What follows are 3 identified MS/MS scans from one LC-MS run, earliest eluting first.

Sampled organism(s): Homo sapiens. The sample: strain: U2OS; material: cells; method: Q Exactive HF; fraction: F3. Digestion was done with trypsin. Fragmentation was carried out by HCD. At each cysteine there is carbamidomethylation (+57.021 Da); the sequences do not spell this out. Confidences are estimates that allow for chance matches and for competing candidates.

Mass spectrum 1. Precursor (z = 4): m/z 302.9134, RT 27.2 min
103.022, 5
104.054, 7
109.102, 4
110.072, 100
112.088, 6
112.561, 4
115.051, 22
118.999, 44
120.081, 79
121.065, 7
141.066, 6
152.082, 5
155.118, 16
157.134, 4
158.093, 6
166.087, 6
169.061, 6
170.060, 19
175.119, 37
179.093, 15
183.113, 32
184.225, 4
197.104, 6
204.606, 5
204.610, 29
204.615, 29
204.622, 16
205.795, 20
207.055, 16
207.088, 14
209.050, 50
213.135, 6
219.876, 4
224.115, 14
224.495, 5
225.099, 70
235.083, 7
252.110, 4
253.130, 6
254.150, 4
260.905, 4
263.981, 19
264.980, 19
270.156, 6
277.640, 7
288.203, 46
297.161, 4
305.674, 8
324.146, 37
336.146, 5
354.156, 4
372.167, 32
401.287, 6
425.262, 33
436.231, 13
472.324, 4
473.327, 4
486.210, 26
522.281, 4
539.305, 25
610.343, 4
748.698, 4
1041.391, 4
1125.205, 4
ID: HSFNLANHLR (99%)
Elemental formula: C53H81N19O14; Matched intensity: 53%; Order not fixed by the main ion series: H1-S2
Matched peaks:
110.072 imm(H)
120.081 imm(F)
225.099 b2
288.203 y2
175.119 y1
425.262 y3
372.167 b3
486.210 b4
539.305 y4
204.622 y3-NH3++
224.115 internal-NH-CO
207.088 b2-H2O
436.231 internal-LANH
305.674 y5++
213.135 y3++
270.156 y4++
158.093 y1-NH3
197.104 a2
112.088 imm(R-NH3)
610.343 y5
252.110 internal-NH
354.156 b3-H2O
522.281 y4-NH3
297.161 y5-NH3++

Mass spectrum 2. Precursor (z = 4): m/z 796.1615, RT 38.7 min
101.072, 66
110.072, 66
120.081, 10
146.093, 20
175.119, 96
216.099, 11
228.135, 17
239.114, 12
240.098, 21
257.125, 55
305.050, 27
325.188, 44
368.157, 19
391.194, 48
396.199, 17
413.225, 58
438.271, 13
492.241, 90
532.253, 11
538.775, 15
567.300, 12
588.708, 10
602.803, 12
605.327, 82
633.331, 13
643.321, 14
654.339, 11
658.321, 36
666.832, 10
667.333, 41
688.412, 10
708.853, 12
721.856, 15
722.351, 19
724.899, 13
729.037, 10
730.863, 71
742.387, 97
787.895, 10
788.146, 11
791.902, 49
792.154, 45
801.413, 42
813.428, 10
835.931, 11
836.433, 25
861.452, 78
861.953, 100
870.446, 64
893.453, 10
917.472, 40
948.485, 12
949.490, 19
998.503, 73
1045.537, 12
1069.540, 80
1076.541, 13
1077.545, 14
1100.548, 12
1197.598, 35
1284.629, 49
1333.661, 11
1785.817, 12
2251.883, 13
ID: QQRPGPHFQQQQPLNLSQAQQHITTDR (99%)
Elemental formula: C135H213N47O43; Matched intensity: 83%; Order not fixed by the main ion series: P4-G5, P6-H7, P13-L14, N15-L16, T25-D26
Matched peaks:
861.953 y15++ 13C
742.387 y6
175.119 y1
492.241 y4
605.327 y5
1069.540 y9
861.452 y15++
998.503 y8
730.863 b12++
101.072 a1
110.072 imm(H)
870.446 y7
413.225 b3
257.125 b2
791.902 prec-NH3++++
1284.629 y11
391.194 y3
792.154 prec-NH3++++ 13C
325.188 internal-PLN
801.413 b7
658.321 b11-NH3++
1197.598 y10
240.098 b2-NH3
722.351 b12-NH3++
949.490 b16++
396.199 b3-NH3
228.135 internal-LN
538.775 b9++
721.856 b12-H2O++
1077.545 b9 13C
633.331 b16+++
1076.541 b9
438.271 internal-PLNL
602.803 b10++
948.485 b8
567.300 b5
239.114 b2-H2O
216.099 internal-SQ
835.931 b14++
532.253 internal-FQQQ
666.832 b11++
120.081 imm(F)

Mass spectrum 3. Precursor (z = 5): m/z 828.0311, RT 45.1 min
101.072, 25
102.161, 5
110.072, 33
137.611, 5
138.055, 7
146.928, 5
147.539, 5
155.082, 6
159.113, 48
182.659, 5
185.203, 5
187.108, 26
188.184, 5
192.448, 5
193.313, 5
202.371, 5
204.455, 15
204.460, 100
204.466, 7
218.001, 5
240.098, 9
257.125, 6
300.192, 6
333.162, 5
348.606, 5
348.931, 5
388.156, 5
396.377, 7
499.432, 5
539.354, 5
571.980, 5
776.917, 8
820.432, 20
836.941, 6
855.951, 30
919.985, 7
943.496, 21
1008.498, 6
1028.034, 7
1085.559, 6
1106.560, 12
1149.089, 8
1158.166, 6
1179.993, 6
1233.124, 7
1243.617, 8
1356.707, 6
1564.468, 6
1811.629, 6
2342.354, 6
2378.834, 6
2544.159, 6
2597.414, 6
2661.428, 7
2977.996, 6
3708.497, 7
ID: SVLVHAGSQGQSSALLHPSPTNQQASPVIHYSPTNQQLR picked at isotope +1 (90%)
Elemental formula: C178H284N56O58; Matched intensity: 46%; Order not fixed by the main ion series: S1-V2, V4-H17, P18-T21, N22-Q23, P27-V28, S32-R39
Matched peaks:
159.113 a2
110.072 imm(H)
855.951 y15++
187.108 b2
101.072 imm(Q)
943.496 y8
820.432 y14++
1106.560 y9
776.917 y13++
1243.617 y10
1149.089 b23++
919.985 y16++
1028.034 b21++
300.192 b3
257.125 internal-QQ
836.941 b17++
1356.707 y11